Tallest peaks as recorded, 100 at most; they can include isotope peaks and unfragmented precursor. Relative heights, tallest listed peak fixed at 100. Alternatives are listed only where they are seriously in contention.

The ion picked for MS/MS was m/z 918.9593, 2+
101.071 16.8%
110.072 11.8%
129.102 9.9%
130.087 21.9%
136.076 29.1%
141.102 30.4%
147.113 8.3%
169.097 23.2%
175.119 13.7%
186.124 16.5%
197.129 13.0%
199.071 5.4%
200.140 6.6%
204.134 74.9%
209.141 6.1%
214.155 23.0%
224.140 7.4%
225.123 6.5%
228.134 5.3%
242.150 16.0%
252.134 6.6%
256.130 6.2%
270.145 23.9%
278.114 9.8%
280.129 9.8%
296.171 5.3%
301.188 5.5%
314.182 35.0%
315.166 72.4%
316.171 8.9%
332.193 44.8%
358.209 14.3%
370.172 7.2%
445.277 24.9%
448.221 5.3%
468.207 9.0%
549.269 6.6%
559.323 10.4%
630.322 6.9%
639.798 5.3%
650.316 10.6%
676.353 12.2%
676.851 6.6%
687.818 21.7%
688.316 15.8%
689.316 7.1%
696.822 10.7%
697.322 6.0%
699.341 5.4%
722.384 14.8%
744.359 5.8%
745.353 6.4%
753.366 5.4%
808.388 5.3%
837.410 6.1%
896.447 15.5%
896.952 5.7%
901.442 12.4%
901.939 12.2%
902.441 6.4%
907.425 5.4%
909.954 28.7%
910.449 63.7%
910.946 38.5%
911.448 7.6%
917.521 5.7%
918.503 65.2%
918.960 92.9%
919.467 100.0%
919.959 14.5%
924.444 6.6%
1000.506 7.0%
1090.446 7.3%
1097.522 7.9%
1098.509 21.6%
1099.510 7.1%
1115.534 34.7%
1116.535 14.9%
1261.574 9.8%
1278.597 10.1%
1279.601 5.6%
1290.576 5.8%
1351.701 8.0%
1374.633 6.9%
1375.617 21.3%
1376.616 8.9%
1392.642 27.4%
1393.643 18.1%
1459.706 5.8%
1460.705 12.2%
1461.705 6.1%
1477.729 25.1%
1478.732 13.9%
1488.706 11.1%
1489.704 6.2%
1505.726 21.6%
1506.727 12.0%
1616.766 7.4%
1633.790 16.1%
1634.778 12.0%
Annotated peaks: -
Leading candidate: not identified
Precursor neutral mass: 1835.904 Da

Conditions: Organisms in this study: Homo sapiens and Mus musculus. Experimental condition: strain: 4T1 (breast cancer cell line); material: exosomes from cell culture supernatant; extract: sequential ultracentrifugation, tryptic digest. Digestion protease: trypsin. The technique used to fragment the peptides was HCD.